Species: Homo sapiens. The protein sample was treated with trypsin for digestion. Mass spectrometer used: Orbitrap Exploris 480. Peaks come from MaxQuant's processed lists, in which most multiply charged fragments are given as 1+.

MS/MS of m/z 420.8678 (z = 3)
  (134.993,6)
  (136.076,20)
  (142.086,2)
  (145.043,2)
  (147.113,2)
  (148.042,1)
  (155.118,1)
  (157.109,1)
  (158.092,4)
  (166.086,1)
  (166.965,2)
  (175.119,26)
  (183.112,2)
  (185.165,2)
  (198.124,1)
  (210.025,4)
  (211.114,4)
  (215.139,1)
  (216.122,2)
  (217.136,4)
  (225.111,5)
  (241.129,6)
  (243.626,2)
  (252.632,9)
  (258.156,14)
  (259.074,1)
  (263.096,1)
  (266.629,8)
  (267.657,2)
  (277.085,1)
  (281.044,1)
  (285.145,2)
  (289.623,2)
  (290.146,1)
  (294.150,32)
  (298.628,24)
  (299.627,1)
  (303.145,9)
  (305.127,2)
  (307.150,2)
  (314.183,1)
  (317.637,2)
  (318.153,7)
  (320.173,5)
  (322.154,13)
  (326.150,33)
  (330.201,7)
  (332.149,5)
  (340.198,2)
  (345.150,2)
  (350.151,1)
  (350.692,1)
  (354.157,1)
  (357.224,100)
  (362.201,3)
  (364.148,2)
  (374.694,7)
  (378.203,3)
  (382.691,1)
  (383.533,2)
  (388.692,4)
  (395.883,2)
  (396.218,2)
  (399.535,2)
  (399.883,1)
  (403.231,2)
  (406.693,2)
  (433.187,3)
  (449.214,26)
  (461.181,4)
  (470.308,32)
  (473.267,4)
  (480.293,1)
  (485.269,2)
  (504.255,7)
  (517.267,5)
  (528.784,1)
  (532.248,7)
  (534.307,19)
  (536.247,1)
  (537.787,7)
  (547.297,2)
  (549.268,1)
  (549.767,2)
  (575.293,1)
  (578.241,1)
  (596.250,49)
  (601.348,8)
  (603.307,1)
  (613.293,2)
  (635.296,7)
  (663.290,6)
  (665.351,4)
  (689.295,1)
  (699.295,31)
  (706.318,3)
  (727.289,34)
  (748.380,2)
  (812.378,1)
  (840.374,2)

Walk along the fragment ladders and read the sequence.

Given a precursor m/z of 420.8678 and a charge of 3+, the neutral mass equals 1259.582 Da.

y series (read from the C-terminus; start 19.018, water plus a proton):
y1 175.119: +156.101 = R
y2 322.154: +147.035 = M(+15.99)
y4 534.307: +212.153 = possibly L/I + V (order not shown)
y5 665.351: +131.044 = M
y6 812.378: +147.027 = M(+15.99)
Subtract the last y ion from the whole peptide (MH+): 448.21 = a gap, not read here

The b ladder begins at 1.007 (a proton) and is read from the N-terminus:
b2 320.173: +319.166 = possibly R + Y (order not shown)
b3 449.214: +129.041 = E
b4 596.250: +147.036 = M(+15.99)
b5 727.289: +131.039 = M
b6 840.374: +113.085 = L/I
Beyond the last b ion, up to the whole peptide (MH+, less water): 402.20 = a gap, not read here

The complement of y 322.154 lies 99.07 from b 840.374: V

Combined: <gap 319.166>EM(ox)MLVM(ox)R. These steps give only the mass of each gap. L is written for L/I.

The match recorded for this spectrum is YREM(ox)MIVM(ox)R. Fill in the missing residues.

319.166: YR, 319.164 by calculation
Calculated mass 1259.582 Da; observed 1259.582 Da.

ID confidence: 99%
Assignments:
175.119: y1
322.154: y2
211.114: y3^2
534.307: y4
267.657: y4^2
665.351: y5
812.378: y6
406.693: y6^2
549.268: y8^2
320.173: b2
449.214: b3
225.111: b3^2
596.250: b4
298.628: b4^2
727.289: b5
364.148: b5^2
840.374: b6
157.109: y1-H2O
158.092: y1-NH3
258.156: y2-CH4SO
305.127: y2-NH3
357.224: y3-CH4SO
470.308: y4-CH4SO
601.348: y5-CH4SO
748.380: y6-CH4SO
374.694: y6-CH4SO^2
517.267: y8-CH4SO^2
303.145: b2-NH3
532.248: b4-CH4SO
578.241: b4-H2O
289.623: b4-H2O^2
663.290: b5-CH4SO
699.295: a5
399.535: p-CH4SO^3
433.187: REM(ox) internal
136.076: immonium Y
549.767: y8^2+i